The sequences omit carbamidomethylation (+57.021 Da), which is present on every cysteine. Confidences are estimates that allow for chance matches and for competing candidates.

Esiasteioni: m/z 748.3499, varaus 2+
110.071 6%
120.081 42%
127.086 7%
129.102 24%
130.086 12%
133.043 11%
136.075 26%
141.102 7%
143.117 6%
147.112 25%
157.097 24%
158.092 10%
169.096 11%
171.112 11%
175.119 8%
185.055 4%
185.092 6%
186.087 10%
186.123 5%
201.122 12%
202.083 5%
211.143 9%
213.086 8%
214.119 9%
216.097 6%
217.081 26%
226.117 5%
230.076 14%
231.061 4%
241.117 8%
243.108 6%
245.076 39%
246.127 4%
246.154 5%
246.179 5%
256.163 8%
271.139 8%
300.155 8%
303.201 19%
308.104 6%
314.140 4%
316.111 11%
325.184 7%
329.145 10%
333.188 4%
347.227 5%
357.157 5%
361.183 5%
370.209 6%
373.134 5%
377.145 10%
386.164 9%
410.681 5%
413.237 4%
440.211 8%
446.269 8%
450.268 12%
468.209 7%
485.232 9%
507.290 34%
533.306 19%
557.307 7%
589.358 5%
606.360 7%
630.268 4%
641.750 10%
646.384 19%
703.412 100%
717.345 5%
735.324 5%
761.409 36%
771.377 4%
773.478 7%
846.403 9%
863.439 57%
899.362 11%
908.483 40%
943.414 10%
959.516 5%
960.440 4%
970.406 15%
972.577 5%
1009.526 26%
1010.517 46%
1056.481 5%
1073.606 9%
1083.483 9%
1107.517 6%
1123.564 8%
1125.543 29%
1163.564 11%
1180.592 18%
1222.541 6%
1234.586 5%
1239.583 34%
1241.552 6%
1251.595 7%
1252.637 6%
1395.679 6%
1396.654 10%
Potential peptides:
* DEAGNTFDLSSLAR (90%)
PTMs: none; Precursor mass error: -6.6 ppm; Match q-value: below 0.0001; Source protein: Cation-independent mannose-6-phosphate receptor (IGF2R, B1H0W0); Location: 1377-1390; Taxon: Canis lupus; Neutral mass: 1494.685 Da; Stretches of unproven order: D1-E2, S11-L12
Labelled peaks: 175.119 -> y1 | 246.154 -> y2 | 446.269 -> y4 | 533.306 -> y5 | 646.384 -> y6 | 761.409 -> y7 | 908.483 -> y8 | 1009.526 -> y9 | 1123.564 -> y10 | 1180.592 -> y11 | 245.076 -> b2 | 316.111 -> b3 | 373.134 -> b4 | 158.092 -> y1-NH3 | 1163.564 -> y11-NH3 | 1234.586 -> y12-NH3 | 217.081 -> a2 | 243.108 -> int AGN | 120.081 -> F immonium
Further peaks fit a co-eluting peptide: VGVNDFCPVGFGVK (2+), giving 147.112 -> y1 | 157.097 -> b2 | 246.179 -> y2 | 256.163 -> b3 | 303.201 -> y3 | 370.209 -> b4 | 450.268 -> y4 | 485.232 -> b5 | 507.290 -> y5 | 606.360 -> y6 | 703.412 -> y7 | 863.439 -> y8 | 1239.583 -> y11

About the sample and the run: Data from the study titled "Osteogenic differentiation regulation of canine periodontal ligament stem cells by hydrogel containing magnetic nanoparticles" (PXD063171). Sample organism: Canis lupus lupus. Digest: trypsin. Data acquired on Q Exactive.